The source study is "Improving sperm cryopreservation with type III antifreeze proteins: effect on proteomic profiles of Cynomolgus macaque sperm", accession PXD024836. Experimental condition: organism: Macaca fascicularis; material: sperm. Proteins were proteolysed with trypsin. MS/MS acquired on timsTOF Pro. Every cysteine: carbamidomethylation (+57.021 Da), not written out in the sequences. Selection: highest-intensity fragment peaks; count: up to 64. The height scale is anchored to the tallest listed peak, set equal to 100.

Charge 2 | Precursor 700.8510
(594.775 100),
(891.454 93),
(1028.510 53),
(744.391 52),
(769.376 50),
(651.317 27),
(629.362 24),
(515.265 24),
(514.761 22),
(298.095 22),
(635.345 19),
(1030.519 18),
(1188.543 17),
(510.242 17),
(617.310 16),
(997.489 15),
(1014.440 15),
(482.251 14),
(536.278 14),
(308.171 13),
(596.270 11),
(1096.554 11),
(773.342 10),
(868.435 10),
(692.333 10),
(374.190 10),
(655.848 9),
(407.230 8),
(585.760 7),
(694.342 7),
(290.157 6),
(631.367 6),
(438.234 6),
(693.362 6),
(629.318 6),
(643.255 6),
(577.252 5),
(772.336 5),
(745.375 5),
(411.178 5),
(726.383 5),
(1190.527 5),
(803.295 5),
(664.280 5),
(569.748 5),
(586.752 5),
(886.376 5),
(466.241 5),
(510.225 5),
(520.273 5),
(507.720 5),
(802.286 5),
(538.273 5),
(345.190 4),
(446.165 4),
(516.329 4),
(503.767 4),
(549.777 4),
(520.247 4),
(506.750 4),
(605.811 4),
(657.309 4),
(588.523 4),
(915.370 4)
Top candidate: VICHFDNQLVR (99%)
Mods: only the fixed ones
Elemental formula: C61H97N19O17S
Precursor error: -11.1 ppm
Intensity explained: 60%
Measured neutral mass: 1399.687 Da
Ions assigned: y_5 at 629.362 | y_6 at 744.391 | y_7 at 891.454 | y_8 at 1028.510 | y_8^2+ at 514.761 | y_9 at 1188.543 | y_9^2+ at 594.775 | y_10^2+ at 651.317 | b_4 at 510.242 | b_5 at 657.309 | b_6 at 772.336 | b_7 at 886.376 | b_8 at 1014.440 | b_8^2+ at 507.720 | y_6-18 at 726.383 | a_3 at 345.190 | a_4 at 482.251 | a_5 at 629.318 | precursor-17^2+ at 692.333 | int CH at 298.095 | int ICH at 411.178 | y_8^2+ iso1 at 515.265